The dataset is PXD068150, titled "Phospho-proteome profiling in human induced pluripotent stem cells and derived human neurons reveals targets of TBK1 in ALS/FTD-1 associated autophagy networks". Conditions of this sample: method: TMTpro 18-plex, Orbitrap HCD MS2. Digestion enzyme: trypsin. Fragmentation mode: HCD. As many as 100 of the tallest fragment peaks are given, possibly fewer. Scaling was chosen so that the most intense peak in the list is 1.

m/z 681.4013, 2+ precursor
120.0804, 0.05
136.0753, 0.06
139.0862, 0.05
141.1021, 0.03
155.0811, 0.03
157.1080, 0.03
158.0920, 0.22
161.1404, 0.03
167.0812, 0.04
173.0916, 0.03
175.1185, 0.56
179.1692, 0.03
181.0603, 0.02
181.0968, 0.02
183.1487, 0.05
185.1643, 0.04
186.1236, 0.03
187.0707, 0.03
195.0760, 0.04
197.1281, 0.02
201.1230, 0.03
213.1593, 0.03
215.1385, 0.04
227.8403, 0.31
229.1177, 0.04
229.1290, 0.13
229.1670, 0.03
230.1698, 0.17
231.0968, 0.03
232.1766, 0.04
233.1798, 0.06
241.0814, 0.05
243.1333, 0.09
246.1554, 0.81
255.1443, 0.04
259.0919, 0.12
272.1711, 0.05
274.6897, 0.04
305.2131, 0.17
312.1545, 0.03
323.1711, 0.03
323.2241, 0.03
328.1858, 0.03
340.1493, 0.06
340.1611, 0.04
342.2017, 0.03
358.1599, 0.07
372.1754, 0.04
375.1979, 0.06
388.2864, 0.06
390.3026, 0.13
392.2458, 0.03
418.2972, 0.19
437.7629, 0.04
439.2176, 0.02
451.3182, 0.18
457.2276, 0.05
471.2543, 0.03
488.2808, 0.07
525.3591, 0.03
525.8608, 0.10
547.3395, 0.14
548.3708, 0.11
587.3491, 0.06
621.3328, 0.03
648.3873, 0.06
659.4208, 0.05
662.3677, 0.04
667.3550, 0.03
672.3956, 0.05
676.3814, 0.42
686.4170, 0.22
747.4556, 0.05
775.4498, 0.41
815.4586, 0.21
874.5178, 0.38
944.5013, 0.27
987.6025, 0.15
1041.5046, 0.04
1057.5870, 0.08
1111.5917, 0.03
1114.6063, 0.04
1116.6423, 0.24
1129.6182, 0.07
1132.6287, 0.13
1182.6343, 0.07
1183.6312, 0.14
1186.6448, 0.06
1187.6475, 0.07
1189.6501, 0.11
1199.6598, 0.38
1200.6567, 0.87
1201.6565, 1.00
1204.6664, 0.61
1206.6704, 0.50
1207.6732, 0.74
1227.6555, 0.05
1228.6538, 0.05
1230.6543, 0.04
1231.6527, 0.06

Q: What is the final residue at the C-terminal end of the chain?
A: Arginine, symbol R.

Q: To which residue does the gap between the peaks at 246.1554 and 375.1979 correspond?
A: Between the peaks lies a gap of 129.0425, matching glutamate (E), for which the residue mass is 129.0426.

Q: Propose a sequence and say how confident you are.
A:
1. (tmtpro)-IEEVVLEAR, almost certain, 99%

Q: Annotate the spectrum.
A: 175.12 is y1 +R, 246.16 is y2 +A, 375.20 is y3 +E, 488.28 is y4 +L, 587.35 is y5 +V, 686.42 is y6 +V, 815.46 is y7 +E, 944.50 is y8 +E, 418.30 is b1 +(tmtpro)-I, 547.34 is b2 +E, 676.38 is b3 +E, 775.45 is b4 +V, 874.52 is b5 +V, 987.60 is b6 +L, 1116.64 is b7 +E, 157.11 is y1-H2O, 158.09 is y1-NH3, 229.13 is y2-NH3, 471.25 is y4-NH3, 390.30 is a1, 648.39 is a3, 747.46 is a4, 672.40 is p-H2O 2+, 328.19 is int EVV, 340.15 is int EEV-H2O, 342.20 is int VLE, 358.16 is int EEV, 457.23 is int EEVV, 305.21 is intact tag

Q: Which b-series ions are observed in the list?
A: b1, b2, b3, b4, b5, b6 and b7.

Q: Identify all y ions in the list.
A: y1, y2, y3, y4, y5, y6, y7 and y8.

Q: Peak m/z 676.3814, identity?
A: m/z 676.3814 represents b3, namely the first 3 residues (IEE), charge 1+.